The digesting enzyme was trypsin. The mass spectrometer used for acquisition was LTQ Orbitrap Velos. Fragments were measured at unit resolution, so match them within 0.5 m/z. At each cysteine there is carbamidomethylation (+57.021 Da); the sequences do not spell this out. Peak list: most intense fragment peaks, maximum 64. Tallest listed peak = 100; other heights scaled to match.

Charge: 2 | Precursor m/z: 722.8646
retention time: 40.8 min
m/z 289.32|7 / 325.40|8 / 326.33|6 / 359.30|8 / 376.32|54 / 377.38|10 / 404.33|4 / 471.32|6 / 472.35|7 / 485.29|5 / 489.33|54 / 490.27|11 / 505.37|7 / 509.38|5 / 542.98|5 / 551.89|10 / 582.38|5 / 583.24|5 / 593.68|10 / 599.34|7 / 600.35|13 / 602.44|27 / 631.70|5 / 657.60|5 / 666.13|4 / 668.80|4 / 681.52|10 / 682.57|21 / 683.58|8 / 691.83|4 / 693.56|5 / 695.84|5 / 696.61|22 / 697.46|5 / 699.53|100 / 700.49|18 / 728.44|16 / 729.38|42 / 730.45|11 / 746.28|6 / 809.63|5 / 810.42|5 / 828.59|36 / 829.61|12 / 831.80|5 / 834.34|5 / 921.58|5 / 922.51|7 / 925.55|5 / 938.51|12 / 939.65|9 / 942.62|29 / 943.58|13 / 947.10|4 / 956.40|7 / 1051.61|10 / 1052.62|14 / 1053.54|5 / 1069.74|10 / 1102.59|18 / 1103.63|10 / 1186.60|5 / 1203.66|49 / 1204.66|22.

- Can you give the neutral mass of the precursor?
  The calculation (m/z − 1.00728) × 2 returns 1443.715 Da.

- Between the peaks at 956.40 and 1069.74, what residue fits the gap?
  Observed difference: 113.34. Matching residue: leucine or isoleucine (L/I). Residue mass: 113.08.

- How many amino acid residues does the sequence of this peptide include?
  12 residues.

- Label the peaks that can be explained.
  699.53 (y6), 489.33 (y4), 376.32 (y3), 1203.66 (y10), 729.38 (b6-NH3), 828.59 (y7), 942.62 (y8), 602.44 (y5), 1204.66 (y10 M+1), 682.57 (y6-NH3), 1102.59 (y9), 700.49 (y6 M+1), 728.44 (b6-H2O), 1052.62 (b9-NH3), 943.58 (y8 M+1), 600.35 (b5-NH3), 829.61 (y7 M+1), 938.51 (b8-H2O), 490.27 (y4 M+1), 730.45 (b6-NH3 M+1), 681.52 (y6-H2O), 1051.61 (b9-H2O), 377.38 (y3 M+1), 551.89 (y9 2+), 1069.74 (b9), 1103.63 (y9 M+1), 325.40 (b3-H2O), 359.30 (y3-NH3), 683.58 (y6-NH3 M+1), 956.40 (b8), 289.32 (y2), 599.34 (b5-H2O), 472.35 (y4-NH3), 746.28 (b6), 471.32 (y4-H2O), 925.55 (y8-NH3), 1053.54 (b9-NH3 M+1), 485.29 (b4-H2O), 1186.60 (y10-NH3)

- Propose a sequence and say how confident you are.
  QLTCNEPILSNR (confidence 0.99)

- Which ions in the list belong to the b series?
  b6, b8 and b9.